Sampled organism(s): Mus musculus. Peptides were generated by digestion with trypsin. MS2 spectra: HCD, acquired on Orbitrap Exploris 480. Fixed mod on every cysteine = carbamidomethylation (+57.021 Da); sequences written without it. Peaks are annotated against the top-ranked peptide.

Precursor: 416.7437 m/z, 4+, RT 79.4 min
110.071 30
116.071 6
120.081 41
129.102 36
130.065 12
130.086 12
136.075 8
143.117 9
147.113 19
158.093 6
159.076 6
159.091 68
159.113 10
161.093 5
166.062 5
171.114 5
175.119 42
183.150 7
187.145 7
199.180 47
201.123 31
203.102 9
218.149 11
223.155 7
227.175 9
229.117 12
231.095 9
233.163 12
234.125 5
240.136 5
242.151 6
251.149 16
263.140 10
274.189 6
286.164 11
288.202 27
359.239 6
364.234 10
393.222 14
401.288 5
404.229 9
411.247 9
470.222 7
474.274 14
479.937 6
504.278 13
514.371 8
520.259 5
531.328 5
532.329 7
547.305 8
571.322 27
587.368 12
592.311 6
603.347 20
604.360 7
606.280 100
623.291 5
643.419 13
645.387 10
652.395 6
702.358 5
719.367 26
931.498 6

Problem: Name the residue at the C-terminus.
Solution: That is lysine (K).

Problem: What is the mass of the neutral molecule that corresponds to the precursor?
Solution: With 1.00728 as the proton mass, (m/z − 1.00728) × 4 = 1662.946 Da.

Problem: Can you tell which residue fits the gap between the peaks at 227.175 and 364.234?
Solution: Gap: 137.059 | Match: histidine (H) | Residue mass: 137.059

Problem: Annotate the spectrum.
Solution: 147.113 -> y1 +K, 218.149 -> y2 +A, 404.229 -> y3 +W, 592.311 -> y5 +ST, 931.498 -> y8 +PLE, 479.937 -> y12³⁺, 227.175 -> b2 +LL, 364.234 -> b3 +H, 129.102 -> y1-H2O, 130.086 -> y1-NH3, 201.123 -> y2-NH3, 587.368 -> b5-H2O, 199.180 -> a2, 110.071 -> imm(H), 159.091 -> imm(W)

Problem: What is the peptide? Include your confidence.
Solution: LLHLQKPLESTWAK, firm

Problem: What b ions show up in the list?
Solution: b2 and b3.